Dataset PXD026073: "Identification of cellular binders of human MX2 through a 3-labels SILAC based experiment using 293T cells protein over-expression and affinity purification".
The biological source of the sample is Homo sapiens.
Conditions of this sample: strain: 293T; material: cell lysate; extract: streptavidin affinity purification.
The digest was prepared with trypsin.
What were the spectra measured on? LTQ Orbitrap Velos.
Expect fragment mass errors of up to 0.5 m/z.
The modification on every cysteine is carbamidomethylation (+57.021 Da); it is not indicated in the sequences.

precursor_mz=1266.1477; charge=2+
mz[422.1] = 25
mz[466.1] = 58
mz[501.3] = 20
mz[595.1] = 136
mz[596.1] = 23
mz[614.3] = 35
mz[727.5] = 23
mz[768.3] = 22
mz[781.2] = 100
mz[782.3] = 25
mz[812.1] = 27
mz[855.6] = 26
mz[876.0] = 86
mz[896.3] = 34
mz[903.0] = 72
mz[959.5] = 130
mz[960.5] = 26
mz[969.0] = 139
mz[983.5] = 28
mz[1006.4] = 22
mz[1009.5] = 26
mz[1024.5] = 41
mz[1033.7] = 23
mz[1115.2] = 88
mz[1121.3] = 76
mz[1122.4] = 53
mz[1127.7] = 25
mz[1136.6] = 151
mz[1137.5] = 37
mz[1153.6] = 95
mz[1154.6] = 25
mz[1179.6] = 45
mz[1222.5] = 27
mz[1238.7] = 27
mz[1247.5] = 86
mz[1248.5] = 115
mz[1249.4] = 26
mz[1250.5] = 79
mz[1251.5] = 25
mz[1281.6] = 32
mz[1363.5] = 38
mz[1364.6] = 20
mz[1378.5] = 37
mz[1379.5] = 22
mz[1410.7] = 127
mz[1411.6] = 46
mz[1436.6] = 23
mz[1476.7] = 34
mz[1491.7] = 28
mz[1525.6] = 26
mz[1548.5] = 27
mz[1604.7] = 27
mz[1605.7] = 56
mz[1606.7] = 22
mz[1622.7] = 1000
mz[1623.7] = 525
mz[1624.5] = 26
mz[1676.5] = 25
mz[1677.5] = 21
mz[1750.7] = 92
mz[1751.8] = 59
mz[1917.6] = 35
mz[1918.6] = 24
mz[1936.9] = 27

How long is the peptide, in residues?
20 residues long.

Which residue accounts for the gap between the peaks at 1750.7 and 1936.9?
The residue mass of tryptophan (W) is 186.1, which matches the gap of 186.2.

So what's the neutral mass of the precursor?
With 1.00728 as the proton mass, (m/z − 1.00728) × 2 = 2530.281 Da.

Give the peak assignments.
466.1 b3; 501.3 y4; 595.1 b4; 596.1 b4 M+1; 614.3 y5; 727.5 y6; 781.2 b5; 782.3 b5 M+1; 812.1 y14²⁺; 855.6 y7; 876.0 y15²⁺; 959.5 b15²⁺; 969.0 y16²⁺; 983.5 y8; 1006.4 b7; 1033.7 y17²⁺; 1115.2 y18²⁺; 1121.3 b8; 1122.4 b8 M+1; 1136.6 y10-NH3 or b18²⁺; 1153.6 y10; 1154.6 y10 M+1; 1179.6 y19²⁺; 1222.5 a9; 1250.5 b9; 1251.5 b9 M+1; 1281.6 y11; 1378.5 b10; 1379.5 b10 M+1; 1410.7 y12; 1411.6 y12 M+1; 1525.6 y13; 1548.5 b12; 1604.7 y14-H2O; 1605.7 y14-NH3; 1606.7 y14-NH3 M+1; 1622.7 y14; 1623.7 y14 M+1; 1676.5 b13; 1677.5 b13 M+1; 1750.7 y15; 1751.8 y15 M+1; 1917.6 b15; 1918.6 b15 M+1; 1936.9 y16

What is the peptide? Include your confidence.
[+26.0157]-M[+15.9949]EYEWKPDEQGLQQILQLLK (90%)

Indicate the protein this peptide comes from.
Transportin-1 (TNPO1, Q92973), residues 9 to 28.

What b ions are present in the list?
b3, b4, b5, b7, b8, b9, b10, b12, b13 and b15.

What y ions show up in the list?
y4, y5, y6, y7, y8, y10, y11, y12, y13, y14, y15, y16, y17, y18 and y19.

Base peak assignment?
You are looking at y14 at m/z 1622.7, which corresponds to the last 14 residues (PDEQGLQQILQLLK), charge 1+.